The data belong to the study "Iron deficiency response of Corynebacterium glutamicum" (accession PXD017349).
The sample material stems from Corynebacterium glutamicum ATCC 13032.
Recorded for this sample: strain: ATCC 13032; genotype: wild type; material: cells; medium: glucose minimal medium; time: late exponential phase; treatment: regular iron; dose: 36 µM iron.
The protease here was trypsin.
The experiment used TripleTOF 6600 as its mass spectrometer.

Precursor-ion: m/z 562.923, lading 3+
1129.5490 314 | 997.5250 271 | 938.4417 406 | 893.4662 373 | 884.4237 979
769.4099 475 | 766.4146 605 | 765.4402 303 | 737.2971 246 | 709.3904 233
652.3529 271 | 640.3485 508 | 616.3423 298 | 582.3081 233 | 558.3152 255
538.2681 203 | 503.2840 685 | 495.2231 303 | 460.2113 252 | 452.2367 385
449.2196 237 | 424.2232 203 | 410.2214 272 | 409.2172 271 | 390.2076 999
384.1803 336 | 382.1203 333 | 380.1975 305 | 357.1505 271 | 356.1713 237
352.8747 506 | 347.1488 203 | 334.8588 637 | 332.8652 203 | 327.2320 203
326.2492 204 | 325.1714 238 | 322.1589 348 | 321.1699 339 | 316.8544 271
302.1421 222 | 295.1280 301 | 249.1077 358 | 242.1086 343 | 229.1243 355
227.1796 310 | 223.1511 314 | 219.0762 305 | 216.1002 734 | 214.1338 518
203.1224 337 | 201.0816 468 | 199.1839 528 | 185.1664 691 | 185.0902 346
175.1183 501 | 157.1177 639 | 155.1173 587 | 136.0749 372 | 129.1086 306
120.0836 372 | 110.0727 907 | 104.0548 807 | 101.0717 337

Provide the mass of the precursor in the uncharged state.
1685.747 Da, the result of (m/z minus 1.00728) times 3.

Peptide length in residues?
15 amino acid residues.

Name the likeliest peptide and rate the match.
MDPSQMLDEHIASGR
Confidence: very high, 99%

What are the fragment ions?
101.0717 -> immonium Q; 104.0548 -> immonium M; 110.0727 -> immonium H; 175.1183 -> y1; 219.0762 -> a2; 302.1421 -> y3-NH3; 390.2076 -> y4; 409.2172 -> HIAS internal; 503.2840 -> y5; 640.3485 -> y6; 769.4099 -> y7; 884.4237 -> y8; 997.5250 -> y9